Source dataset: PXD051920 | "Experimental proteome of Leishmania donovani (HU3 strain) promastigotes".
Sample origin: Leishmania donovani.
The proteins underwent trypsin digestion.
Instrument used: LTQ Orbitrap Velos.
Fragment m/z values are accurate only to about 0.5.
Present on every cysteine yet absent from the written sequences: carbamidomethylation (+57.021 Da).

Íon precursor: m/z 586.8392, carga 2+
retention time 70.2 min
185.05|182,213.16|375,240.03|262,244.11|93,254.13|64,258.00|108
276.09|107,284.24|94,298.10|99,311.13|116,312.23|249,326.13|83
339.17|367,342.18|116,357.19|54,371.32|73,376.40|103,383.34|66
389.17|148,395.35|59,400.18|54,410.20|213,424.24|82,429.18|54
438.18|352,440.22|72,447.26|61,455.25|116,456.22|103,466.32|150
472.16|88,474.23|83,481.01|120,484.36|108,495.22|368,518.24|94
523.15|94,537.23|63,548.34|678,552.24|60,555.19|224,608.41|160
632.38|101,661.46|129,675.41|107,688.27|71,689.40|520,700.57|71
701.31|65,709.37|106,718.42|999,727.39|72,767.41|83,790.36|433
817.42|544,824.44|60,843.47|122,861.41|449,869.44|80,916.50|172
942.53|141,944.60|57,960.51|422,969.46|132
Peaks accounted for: 276.09 is y2 +TR, 389.17 is y3 +I, 518.24 is y4 +E, 632.38 is y5 +N, 689.40 is y6 +G, 790.36 is y7 +T, 861.41 is y8 +A, 960.51 is y9 +V, 481.01 is y9^2, 537.23 is y10^2 +L, 213.16 is b2 +VL, 312.23 is b3 +V, 383.34 is b4 +A, 484.36 is b5 +T, 371.32 is y3-H2O, 843.47 is y8-H2O, 942.53 is y9-H2O, 466.32 is b5-H2O, 767.41 is b8-NH3, 284.24 is a3
Proposed sequence: VLVATGNEITR (firm)
Molecular formula: C50H89N15O17 | Theoretical neutral mass: 1171.6561 Da | Mass error: +6.6 ppm | Matched intensity: 35% | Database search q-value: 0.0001 | Observed mass: 1171.664 Da | Stretches of unproven order: T10-R11